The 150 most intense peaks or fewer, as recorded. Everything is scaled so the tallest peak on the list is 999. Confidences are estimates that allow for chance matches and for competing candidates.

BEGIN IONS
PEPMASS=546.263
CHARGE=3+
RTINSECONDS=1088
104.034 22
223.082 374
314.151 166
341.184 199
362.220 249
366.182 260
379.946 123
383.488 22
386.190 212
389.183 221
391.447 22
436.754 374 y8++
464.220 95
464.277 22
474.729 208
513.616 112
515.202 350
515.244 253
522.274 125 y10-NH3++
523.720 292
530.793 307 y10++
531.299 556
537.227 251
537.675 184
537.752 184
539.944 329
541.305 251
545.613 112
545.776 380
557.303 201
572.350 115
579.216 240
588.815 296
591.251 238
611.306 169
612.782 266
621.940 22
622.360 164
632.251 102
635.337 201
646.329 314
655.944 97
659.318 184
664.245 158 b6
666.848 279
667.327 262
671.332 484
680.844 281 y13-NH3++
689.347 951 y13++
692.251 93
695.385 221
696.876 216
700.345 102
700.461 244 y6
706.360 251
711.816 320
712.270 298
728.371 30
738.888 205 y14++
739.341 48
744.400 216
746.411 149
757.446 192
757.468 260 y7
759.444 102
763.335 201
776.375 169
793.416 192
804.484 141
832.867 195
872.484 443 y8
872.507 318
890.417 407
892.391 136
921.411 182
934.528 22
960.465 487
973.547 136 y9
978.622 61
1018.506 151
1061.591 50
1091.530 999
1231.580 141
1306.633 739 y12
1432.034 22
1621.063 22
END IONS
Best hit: C[Carbamidomethyl]VAMDSTDGLVRGQK, very strong
Mods: carbamidomethylation on C1
Share of listed intensity explained: 22%
Bonds covered: 8 of 14
Protein match: ATP synthase subunit beta, mitochondrial (ATP2, P38482)
Protein's organism: Chlamydomonas reinhardtii
Residues whose order the peaks leave open: M4-D5, L10-K15

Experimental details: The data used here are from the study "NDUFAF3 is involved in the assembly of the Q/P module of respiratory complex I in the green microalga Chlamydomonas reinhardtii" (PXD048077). Species sampled: Chlamydomonas reinhardtii. Recorded for this sample: material: purified mitochondria; extract: immunoprecipitation eluate. The peptides result from digestion with trypsin. Instrument | Q Exactive.